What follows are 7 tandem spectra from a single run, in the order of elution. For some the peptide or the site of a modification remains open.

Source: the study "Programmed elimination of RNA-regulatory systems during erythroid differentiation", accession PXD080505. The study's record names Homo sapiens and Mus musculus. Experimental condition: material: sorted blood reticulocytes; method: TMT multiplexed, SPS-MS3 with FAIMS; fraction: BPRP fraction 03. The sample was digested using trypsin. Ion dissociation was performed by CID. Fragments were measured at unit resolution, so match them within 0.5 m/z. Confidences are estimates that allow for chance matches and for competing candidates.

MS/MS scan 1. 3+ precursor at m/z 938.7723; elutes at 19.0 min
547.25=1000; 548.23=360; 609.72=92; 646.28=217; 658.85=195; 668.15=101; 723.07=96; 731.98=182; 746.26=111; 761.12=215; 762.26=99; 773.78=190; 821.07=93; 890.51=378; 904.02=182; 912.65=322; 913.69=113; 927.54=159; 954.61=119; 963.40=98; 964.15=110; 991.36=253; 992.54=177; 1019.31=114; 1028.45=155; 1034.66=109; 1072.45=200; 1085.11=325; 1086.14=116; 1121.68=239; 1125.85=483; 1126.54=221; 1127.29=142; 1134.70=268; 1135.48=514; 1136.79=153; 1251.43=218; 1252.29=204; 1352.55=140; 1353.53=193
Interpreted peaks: y5 547.25, y6 646.28, y8 890.51, y9 991.36, y11 1251.43, y12 1352.55, b11²⁺ 731.98, b14²⁺ 912.65, b17²⁺ 1085.11, b18²⁺ 1134.70, a7 746.26, b12-NH3²⁺ or b12-H2O²⁺ 773.78, y15²⁺ or b15²⁺ 963.40, y5 iso1 548.23, y9 iso1 992.54, y11 iso1 1252.29
Peptide call: LAETEETDK[TMT6plex]SETMETEDVPTSSR (confidence 90%)
Matched intensity: 51%; Backbone bonds with an ion: 6 of 22; Observed mass: 2813.295 Da; Order taken from the database: L1-E11, M13-E14, E16-D17, P19-R23

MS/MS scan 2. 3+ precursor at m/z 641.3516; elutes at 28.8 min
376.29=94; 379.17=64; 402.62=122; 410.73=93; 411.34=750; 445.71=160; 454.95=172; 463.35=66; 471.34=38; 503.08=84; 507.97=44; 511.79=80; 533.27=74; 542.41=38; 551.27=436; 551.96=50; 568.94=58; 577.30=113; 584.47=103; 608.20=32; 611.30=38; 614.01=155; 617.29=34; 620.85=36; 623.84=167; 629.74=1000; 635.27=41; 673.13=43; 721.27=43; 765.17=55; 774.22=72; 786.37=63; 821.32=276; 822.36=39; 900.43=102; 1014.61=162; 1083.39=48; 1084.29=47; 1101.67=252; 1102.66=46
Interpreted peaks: y1 376.29, y2 463.35, y3 577.30, y5 821.32, y5²⁺ 411.34, y6²⁺ 454.95, y7²⁺ 511.79, y8²⁺ 568.94, b3 584.47, b5 786.37, b6 900.43, b7 1014.61, b7²⁺ 507.97, b8 1101.67, b8²⁺ 551.27, y6-H2O²⁺ 445.71, b8-H2O²⁺ 542.41, y5 iso1 822.36, b8 iso1 1102.66
Peptide call: [TMT6plex]-LLQTTNNSPM[Oxidation]NSK[TMT6plex] (confidence 99%)
Matched intensity: 57%; Backbone bonds with an ion: 8 of 12; Observed mass: 1921.033 Da; Order taken from the database: L1-Q3, P9-M10

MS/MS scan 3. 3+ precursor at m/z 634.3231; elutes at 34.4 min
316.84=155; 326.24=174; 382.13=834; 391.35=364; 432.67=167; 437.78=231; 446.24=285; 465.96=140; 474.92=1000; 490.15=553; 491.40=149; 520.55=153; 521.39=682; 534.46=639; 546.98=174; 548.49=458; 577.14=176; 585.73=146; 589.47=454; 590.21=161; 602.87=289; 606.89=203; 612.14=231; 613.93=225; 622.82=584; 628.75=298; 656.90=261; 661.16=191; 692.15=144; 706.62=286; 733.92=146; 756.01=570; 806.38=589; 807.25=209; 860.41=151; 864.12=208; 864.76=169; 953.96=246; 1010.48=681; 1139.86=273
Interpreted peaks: y3 391.35, y4 490.15, y5 589.47, y7 806.38, y9 1010.48, b3 521.39, b5²⁺ 382.13, b6²⁺ 446.24, b7²⁺ 474.92, b8²⁺ 548.49, b9²⁺ 577.14, b10²⁺ 656.90, b11²⁺ 706.62, b12²⁺ 756.01, b14²⁺ 864.12, b7-H2O²⁺ 465.96, parent-H2O³⁺ 628.75, y7 iso1 807.25
Peptide call: [TMT6plex]-PGHLQEGFGC[Carbamidomethyl]VVTN[Deamidated]R (confidence 90%)
Matched intensity: 62%; Backbone bonds with an ion: 10 of 14; Observed mass: 1899.947 Da; Order taken from the database: P1-H3, L4-Q5, T13-N14

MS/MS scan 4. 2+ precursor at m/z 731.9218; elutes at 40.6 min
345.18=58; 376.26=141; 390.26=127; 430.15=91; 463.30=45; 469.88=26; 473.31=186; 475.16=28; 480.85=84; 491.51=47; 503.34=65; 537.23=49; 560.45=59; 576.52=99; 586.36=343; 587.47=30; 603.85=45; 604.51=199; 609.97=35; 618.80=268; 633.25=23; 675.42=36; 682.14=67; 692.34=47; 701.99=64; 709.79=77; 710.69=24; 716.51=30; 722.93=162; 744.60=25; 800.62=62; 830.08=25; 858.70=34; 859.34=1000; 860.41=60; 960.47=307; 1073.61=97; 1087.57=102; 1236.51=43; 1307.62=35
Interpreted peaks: y1 376.26, y3 633.25, y5 859.34, y5²⁺ 430.15, y6 960.47, y6²⁺ 480.85, y7 1073.61, y7²⁺ 537.23, y8²⁺ 618.80, y9²⁺ 675.42, b3 390.26, b4 503.34, b5 604.51, b9 1087.57, y8-H2O²⁺ 609.97, b5-H2O 586.36, parent-H2O²⁺ 722.93, b5-H2O iso1 587.47, y5 iso1 860.41
Peptide call: ILYLTPEQEK[TMT6plex] (confidence 99%)
Matched intensity: 74%; Backbone bonds with an ion: 7 of 9; Observed mass: 1461.829 Da; Order taken from the database: P6-E7, Q8-E9

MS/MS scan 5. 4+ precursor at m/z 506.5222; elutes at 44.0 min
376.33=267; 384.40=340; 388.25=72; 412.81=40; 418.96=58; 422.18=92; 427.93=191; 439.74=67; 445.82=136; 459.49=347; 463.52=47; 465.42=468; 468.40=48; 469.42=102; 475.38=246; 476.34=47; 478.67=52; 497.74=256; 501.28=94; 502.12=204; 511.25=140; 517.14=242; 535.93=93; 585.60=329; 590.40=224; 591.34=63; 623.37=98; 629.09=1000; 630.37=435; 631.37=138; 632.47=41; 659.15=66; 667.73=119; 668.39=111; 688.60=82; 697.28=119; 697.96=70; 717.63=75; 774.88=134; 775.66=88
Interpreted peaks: no assignments
Peptide call: not identified
Observed mass: 2022.060 Da

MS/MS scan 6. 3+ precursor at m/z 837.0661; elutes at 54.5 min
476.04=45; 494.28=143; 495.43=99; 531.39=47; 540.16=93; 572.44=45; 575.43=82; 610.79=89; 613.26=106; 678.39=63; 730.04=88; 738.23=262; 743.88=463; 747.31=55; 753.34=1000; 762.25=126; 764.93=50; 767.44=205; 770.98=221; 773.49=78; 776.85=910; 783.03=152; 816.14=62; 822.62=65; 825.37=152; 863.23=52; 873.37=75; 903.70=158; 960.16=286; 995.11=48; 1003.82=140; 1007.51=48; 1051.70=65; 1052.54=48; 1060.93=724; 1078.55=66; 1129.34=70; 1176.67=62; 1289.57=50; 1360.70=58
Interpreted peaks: y11 1289.57, y12 1360.70, b2 494.28, b4 678.39, b8 1007.51, b9 1078.55, b10²⁺ 575.43, b11²⁺ 610.79, b13²⁺ 730.04, b14²⁺ 773.49, b16²⁺ 903.70, b18²⁺ 1003.82, b19²⁺ 1060.93, b20²⁺ 1129.34, y19²⁺ or b17²⁺ 960.16
Peptide call: [TMT6plex]-YTPSGQSGAAASESLFISNHAY and a sodium ion in place of a proton (+21.982 Da), position not fixed by the fragments (confidence 40%)
Observed mass: 2508.176 Da

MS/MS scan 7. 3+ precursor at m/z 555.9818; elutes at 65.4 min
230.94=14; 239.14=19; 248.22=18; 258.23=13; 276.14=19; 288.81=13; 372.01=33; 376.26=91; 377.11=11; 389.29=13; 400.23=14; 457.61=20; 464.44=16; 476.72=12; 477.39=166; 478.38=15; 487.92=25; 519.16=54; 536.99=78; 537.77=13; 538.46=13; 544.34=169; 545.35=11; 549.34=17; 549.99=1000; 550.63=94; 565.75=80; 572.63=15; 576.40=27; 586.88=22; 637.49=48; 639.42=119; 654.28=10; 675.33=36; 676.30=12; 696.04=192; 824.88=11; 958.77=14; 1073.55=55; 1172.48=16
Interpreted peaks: y1 376.26, y2 477.39, y3 576.40, y6²⁺ 487.92, y7²⁺ 565.75, y8²⁺ 639.42, y9²⁺ 696.04, b4-NH3 519.16, b5-NH3 675.33, b8-NH3 1073.55, b8-H2O²⁺ 536.99, parent-H2O³⁺ 549.99, y1 iso1 377.11, y2 iso1 478.38, b5-NH3 iso1 676.30
Peptide call: QFLFRPWDVTK[TMT6plex] (confidence 99%)
Matched intensity: 75%; Backbone bonds with an ion: 7 of 10; Observed mass: 1664.924 Da; Order taken from the database: Q1-F2, P6-D8